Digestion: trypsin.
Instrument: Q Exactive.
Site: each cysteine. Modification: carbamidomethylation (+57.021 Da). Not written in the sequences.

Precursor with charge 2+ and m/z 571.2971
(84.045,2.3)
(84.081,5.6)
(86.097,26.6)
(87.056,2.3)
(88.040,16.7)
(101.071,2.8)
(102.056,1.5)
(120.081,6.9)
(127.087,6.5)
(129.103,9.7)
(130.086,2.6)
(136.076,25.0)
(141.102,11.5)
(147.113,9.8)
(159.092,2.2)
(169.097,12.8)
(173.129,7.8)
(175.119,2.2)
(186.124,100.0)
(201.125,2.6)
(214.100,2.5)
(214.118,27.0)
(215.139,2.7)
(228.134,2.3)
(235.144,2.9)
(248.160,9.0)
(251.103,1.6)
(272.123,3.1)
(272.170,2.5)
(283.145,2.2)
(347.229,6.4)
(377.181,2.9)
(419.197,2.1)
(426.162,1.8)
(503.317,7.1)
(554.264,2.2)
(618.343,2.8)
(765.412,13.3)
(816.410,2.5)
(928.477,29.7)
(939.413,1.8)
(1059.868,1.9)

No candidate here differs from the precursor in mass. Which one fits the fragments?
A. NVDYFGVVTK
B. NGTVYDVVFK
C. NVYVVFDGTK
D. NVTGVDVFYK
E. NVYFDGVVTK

Option E. Matched b and y fragment ions: 6 for A, 1 for B, 6 for C, 3 for D and 9 for E.

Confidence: 0.99
Fragment ions: 186.124 a_2, 928.477 y_8, 214.118 b_2, 136.076 immonium Y, 88.040 immonium D, 765.412 y_7, 147.113 y_1, 129.103 y_1-H2O, 248.160 y_2, 173.129 int VT-CO, 503.317 y_5, 120.081 immonium F, 347.229 y_3, 84.081 immonium K-NH3, 272.123 int DGV, 377.181 b_3, 618.343 y_6, 201.125 int VT, 130.086 y_1-NH3, 87.056 a_1, 426.162 int YFD